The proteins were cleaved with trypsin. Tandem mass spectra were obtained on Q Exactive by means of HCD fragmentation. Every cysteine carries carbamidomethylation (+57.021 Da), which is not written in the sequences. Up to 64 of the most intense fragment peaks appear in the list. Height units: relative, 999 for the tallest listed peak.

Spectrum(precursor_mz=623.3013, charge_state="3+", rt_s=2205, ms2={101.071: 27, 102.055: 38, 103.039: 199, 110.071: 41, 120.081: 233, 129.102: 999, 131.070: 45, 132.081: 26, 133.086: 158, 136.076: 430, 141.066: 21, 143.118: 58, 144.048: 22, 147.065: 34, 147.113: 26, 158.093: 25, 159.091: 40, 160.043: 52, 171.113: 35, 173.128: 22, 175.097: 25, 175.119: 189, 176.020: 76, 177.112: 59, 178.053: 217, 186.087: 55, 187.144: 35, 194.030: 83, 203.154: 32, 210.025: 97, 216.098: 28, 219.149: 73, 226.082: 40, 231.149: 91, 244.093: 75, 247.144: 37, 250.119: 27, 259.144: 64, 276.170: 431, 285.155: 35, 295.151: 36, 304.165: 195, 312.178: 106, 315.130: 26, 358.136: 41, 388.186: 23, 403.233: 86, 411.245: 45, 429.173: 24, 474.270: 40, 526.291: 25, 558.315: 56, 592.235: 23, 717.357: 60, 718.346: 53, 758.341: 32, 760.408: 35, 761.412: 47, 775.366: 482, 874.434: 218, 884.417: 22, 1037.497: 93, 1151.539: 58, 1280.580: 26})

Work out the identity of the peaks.
129.102 (a2+), 775.366 (y6+), 276.170 (a3+), 136.076 (imm. Y), 120.081 (imm. F), 874.434 (y7+), 304.165 (b3+), 175.119 (y1+), 312.178 (y2+), 1037.497 (y8+), 403.233 (b4+), 244.093 (int NE), 219.149 (int VF-CO), 717.357 (b7+), 143.118 (int VA-CO), 1151.539 (y9+), 558.315 (y4+), 186.087 (int AN), 718.346 (y5+), 411.245 (y3+), 358.136 (int NEN), 110.071 (imm. H), 474.270 (b5+), 226.082 (int NE-H2O), 102.055 (imm. E), 247.144 (int VF), 295.151 (y2-NH3+), 285.155 (int VAN), 171.113 (int VA), 758.341 (y6-NH3+), 216.098 (int NE-CO), 315.130 (int ANE), 1280.580 (y10+), 158.093 (y1-NH3+), 429.173 (int ANEN), 388.186 (y6++)

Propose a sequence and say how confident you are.
GVFVANENYVGCFVHR (near certain)

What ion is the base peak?
m/z 129.102 = a2+; the first 2 residues (GV), charge 1+, minus CO.

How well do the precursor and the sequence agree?
Theory gives m/z 623.3018; the error is then -0.8 ppm.